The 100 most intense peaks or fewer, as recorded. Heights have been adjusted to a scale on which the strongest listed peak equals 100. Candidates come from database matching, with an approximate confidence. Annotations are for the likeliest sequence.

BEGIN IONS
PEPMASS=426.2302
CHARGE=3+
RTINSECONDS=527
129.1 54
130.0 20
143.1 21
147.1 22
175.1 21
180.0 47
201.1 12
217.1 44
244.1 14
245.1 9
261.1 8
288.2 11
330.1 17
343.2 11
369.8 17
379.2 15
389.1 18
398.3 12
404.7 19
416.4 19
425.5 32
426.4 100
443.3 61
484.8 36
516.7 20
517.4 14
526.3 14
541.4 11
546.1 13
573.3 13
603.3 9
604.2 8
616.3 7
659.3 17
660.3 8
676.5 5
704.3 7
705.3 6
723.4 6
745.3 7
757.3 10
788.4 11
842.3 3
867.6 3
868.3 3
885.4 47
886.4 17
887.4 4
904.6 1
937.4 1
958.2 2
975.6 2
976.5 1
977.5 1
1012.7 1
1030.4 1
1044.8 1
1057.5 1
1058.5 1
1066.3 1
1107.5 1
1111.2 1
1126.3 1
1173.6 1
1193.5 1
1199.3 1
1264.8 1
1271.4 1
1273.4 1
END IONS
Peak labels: 443.3 -> y7++, 129.1 -> y1-H2O+, 885.4 -> y7+, 217.1 -> a2+, 147.1 -> y1+, 516.7 -> y8++, 416.4 -> y3+, 659.3 -> y5+, 330.1 -> y5++, 886.4 -> y7+ 13C, 526.3 -> y4-H2O+, 573.3 -> y9++, 398.3 -> y3-H2O+, 788.4 -> y6+, 660.3 -> y5+ 13C, 867.6 -> y7-H2O+
Ranked matches:
* MLM[Oxidation]PEDKIRK - 98%
Modified residues: oxidation on M3
Calculated monoisotopic mass: 1275.6679 Da
Mass error: +0.7 ppm
Bonds covered: 7 of 9
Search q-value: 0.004
Precursor neutral mass: 1275.669 Da
Order taken from the database: D6-K7, I8-R9

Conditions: Enzymatic digestion was performed using trypsin. For these measurements the instrument was Orbitrap Fusion and fragmentation was done by HCD. Fragment tolerance: 0.5 m/z.